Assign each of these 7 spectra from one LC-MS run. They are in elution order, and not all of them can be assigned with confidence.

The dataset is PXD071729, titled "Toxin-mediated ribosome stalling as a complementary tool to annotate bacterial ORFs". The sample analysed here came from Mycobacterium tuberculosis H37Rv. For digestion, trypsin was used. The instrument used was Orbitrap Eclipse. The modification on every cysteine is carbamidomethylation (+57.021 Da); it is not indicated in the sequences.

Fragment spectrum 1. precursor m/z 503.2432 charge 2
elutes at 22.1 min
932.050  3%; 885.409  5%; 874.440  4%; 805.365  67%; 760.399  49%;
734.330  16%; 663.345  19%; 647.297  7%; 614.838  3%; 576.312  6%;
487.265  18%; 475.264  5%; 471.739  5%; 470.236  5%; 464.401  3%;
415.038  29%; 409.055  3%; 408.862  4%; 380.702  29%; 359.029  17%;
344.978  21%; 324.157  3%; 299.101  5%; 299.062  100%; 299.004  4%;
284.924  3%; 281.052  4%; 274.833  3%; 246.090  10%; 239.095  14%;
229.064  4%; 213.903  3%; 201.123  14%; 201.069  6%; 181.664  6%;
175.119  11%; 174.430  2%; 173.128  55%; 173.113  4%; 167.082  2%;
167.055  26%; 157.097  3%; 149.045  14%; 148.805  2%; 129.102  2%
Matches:
  MNPSTTQAR, strong, 95%
Assignments: 760.399 y7, 380.702 y7++, 663.345 y6, 175.119 y1, 246.090 b2, 576.312 y5, 475.264 y4, 229.064 b2-NH3, 874.440 y8

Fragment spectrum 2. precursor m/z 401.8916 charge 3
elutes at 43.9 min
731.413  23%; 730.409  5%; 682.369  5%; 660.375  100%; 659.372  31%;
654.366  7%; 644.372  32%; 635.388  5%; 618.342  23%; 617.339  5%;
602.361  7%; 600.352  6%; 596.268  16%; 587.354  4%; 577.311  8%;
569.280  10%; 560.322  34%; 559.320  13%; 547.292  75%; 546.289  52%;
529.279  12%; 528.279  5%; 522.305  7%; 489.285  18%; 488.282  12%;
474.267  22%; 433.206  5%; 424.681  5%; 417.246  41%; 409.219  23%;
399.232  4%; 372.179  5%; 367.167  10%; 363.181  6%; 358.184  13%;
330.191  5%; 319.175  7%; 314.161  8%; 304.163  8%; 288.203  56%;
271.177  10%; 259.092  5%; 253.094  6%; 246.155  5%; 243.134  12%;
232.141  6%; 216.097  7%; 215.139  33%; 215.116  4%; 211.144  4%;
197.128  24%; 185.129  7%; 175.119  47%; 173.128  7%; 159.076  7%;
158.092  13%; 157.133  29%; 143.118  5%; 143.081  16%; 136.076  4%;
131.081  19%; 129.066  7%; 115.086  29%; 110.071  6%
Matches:
  SRNPNLIYAR, strong, 90%
Assignments: 175.119 y1, 409.219 y3, 158.092 y1-NH3, 358.184 b3, 569.280 b5, 522.305 y4, 654.366 a6, 330.191 a3, 635.388 y5, 682.369 b6, 246.155 y2, 136.076 imm Y

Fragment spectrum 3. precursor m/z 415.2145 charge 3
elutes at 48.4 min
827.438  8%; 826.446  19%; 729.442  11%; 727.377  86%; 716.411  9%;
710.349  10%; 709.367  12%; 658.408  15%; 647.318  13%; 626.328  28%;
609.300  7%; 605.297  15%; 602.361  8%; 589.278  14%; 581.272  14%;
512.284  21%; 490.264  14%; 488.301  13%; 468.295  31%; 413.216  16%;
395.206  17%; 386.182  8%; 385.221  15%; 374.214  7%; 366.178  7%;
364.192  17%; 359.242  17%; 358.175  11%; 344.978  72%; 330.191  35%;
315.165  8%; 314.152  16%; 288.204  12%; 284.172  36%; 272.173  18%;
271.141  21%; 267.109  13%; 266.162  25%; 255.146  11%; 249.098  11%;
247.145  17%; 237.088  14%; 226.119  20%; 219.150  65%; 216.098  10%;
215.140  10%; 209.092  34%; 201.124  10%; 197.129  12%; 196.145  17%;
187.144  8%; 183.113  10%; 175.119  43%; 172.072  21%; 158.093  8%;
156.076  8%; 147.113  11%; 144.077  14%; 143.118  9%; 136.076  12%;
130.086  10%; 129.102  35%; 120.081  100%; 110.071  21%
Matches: none found
Seems to contain ions of: NGVFVTNVEHK, 3+, precursor 415.22. Ions: 147.113 y1, 172.072 b2, 271.141 b3, 284.172 y2, 413.216 y3, 512.284 y4, 626.328 y5, 727.377 y6, 826.446 y7

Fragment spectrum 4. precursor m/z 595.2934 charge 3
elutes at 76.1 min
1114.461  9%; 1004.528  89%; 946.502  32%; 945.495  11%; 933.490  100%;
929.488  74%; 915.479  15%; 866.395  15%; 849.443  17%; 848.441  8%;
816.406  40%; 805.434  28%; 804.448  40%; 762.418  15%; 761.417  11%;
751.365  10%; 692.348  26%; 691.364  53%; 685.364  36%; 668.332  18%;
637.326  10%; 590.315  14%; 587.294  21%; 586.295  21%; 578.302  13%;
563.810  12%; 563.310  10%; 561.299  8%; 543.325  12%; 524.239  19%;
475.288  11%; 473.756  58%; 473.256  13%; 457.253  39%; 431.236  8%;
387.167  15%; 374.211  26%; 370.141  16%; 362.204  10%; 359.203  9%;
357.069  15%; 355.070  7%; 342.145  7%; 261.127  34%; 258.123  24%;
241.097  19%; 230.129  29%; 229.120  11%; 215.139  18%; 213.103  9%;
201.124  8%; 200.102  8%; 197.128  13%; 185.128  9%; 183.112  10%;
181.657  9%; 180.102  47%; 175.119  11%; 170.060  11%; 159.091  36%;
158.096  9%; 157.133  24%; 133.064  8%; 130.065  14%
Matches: not identified
Seems to contain ions of: WAEITDLSGAK, 2+, precursor 595.81. Ions: 258.123 b2, 362.204 y4, 387.167 b3, 475.288 y5, 590.315 y6, 691.364 y7, 804.448 y8, 933.490 y9, 1004.528 y10

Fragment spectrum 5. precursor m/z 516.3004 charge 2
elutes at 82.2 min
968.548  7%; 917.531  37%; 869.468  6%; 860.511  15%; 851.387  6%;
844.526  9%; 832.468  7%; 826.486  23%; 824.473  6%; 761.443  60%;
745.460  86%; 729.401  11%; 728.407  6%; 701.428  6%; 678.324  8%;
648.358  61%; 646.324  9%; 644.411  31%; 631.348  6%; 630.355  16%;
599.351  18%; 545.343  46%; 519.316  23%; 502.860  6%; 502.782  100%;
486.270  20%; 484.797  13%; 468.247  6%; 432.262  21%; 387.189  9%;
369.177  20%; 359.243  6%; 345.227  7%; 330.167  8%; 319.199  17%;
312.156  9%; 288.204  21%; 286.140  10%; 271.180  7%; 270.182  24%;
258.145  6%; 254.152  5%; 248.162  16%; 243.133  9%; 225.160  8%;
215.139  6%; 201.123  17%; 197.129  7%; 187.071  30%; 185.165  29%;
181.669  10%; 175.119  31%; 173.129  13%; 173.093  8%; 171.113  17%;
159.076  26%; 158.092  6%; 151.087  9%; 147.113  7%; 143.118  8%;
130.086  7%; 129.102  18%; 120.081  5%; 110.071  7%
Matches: unassigned
Seems to contain ions of: DAVTVLSGIR, 2+, precursor 515.80. Ions: 175.119 y1, 187.071 b2, 286.140 b3, 288.204 y2, 345.227 y3, 387.189 b4, 545.343 y5, 644.411 y6, 745.460 y7, 844.526 y8

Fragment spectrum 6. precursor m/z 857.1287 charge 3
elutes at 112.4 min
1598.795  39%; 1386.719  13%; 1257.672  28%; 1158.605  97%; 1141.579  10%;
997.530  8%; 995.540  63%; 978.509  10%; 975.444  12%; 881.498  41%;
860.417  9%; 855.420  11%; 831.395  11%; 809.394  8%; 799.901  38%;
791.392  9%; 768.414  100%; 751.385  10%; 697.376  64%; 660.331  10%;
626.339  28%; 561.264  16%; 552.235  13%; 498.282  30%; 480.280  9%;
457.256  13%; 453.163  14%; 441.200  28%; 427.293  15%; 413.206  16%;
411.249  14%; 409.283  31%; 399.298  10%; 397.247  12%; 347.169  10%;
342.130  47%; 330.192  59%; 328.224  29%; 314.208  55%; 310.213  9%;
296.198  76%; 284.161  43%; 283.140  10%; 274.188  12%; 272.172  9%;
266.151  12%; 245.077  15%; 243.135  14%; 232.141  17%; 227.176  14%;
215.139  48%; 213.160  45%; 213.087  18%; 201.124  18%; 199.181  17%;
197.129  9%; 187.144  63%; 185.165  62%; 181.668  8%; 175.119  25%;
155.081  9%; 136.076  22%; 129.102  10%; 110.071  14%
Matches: not identified
Seems to contain ions of: LVTLLSTIEPDEVYNLAAQSHVR, 3+, precursor 856.79. Ions: 175.119 y1, 213.160 b2, 274.188 y2, 314.208 b3, 411.249 y3, 427.293 b4, 498.282 y4, 626.339 y5, 697.376 y6, 768.414 y7, 881.498 y8, 995.540 y9, 1158.605 y10, 1257.672 y11, 1386.719 y12, 1598.795 y14

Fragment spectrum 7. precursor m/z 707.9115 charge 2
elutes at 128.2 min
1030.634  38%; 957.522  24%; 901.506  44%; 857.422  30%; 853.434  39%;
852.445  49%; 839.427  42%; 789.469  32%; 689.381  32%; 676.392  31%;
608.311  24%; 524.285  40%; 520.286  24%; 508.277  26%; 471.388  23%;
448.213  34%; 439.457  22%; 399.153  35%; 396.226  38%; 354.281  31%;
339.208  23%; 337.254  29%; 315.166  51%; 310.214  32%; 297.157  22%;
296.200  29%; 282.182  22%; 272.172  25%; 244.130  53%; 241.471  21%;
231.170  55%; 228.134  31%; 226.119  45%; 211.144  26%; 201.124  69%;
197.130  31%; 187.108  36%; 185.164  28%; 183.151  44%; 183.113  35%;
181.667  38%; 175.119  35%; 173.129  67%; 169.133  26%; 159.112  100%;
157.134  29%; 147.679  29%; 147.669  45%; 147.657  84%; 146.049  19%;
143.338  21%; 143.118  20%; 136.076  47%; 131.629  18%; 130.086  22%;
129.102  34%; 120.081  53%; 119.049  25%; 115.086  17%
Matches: none found